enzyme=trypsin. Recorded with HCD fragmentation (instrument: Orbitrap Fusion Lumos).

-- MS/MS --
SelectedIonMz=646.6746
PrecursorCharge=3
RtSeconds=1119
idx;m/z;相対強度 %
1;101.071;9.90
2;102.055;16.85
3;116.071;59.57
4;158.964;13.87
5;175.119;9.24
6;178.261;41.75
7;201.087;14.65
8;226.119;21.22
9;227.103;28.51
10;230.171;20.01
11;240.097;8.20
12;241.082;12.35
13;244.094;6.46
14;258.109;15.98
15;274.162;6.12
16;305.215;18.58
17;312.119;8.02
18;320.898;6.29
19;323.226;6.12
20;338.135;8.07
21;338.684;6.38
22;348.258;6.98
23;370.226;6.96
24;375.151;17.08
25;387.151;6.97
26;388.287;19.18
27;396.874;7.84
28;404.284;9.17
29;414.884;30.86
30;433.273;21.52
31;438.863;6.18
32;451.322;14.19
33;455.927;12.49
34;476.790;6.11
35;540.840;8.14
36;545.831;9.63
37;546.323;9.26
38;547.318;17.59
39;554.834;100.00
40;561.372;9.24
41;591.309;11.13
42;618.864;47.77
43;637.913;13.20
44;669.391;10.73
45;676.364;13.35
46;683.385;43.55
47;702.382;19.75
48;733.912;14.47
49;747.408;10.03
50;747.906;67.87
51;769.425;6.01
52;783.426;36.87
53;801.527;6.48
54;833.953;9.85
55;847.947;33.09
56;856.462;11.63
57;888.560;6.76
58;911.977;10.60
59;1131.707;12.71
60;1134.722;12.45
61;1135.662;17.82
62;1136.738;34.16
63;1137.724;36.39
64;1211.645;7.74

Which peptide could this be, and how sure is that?
(tmtpro)-QNEK(tmtpro)QEEAEQP
Certainty: 99%
Next best: -

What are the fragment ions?
101.071 [immonium Q] | 102.055 [immonium E] | 116.071 [y1] | 201.087 [int(EA)] | 226.119 [y2-H2O] | 227.103 [y2-NH3] | 240.097 [int(QE-H2O)] | 244.094 [int(NE)] | 258.109 [int(QE)] | 305.215 [intact tag] | 387.151 [int(QEE)] | 433.273 [b1] | 545.831 [b4-H2O++] | 546.323 [b4-NH3++] | 547.318 [b2] | 554.834 [b4++] | 561.372 [int(K(tmtpro)Q)] | 618.864 [b5++] | 676.364 [b3] | 683.385 [b6++] | 747.906 [b7++] | 783.426 [b8++] | 847.947 [b9++] | 911.977 [b10++]

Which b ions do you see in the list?
b1, b2, b3, b4, b5, b6, b7, b8, b9 and b10.

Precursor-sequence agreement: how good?
Since the calculated m/z is 646.6735, the error works out to +1.7 ppm.

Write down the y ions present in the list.
y1.